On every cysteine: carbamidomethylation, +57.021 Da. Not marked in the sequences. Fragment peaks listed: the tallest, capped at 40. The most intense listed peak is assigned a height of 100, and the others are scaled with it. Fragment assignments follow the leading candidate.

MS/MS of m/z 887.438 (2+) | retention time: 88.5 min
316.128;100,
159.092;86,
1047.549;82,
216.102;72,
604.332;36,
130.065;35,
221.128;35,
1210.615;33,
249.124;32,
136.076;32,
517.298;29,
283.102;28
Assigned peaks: 136.076 (immonium Y) | 159.092 (immonium W) | 221.128 (TF-CO internal) | 249.124 (TF internal) | 316.128 (b2) | 517.298 (y4) | 604.332 (y5) | 1047.549 (y10) | 1210.615 (y11)
Best candidate: WETFYSATALSEQLK (90%)
Theoretical neutral mass: 1772.8621 Da
Explained intensity: 77%
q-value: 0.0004
Neutral mass: 1772.861 Da
Residues whose order the peaks leave open: W1-E2, T3-F4, S6-L10, E12-K15

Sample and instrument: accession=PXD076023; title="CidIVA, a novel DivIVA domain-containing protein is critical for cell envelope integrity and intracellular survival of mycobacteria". Conditions of this sample: organism: Mycobacterium smegmatis; material: cell lysate immunoprecipitate; treatment: anti-FLAG pull-down; time: 12 h growth. Proteolysis was carried out with trypsin. Precursors were fragmented using HCD; instrument: orbitrap.